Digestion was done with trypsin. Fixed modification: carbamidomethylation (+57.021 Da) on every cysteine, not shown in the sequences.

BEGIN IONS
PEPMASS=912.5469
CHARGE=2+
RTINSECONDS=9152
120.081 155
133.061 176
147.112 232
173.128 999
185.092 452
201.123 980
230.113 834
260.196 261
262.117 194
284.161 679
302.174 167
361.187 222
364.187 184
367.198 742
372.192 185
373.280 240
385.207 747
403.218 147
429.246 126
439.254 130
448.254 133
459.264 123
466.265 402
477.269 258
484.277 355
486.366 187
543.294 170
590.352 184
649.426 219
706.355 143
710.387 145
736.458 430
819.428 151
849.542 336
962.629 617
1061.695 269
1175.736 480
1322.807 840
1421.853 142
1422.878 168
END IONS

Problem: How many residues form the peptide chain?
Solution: Peptide length = 16 residues.

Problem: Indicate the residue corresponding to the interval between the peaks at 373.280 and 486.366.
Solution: Delta = 113.086; match: leucine or isoleucine (L/I) (residue mass 113.084).

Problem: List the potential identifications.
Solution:
* SLTTVFNVLLSYLLLK [confident]

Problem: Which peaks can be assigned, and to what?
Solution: imm F at 120.081, y1 at 147.112, a2 at 173.128, b2 at 201.123, y2 at 260.196, int. FN at 262.117, b3-H2O at 284.161, int. VFN at 361.187, int. LSY at 364.187, y3 at 373.280, b4-H2O at 385.207, b4 at 403.218, int. LLSY at 477.269, b5-H2O at 484.277, y4 at 486.366, y5 at 649.426, y6 at 736.458, y7 at 849.542, y8 at 962.629, y9 at 1061.695, y10 at 1175.736, y11 at 1322.807

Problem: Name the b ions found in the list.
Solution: b2 and b4.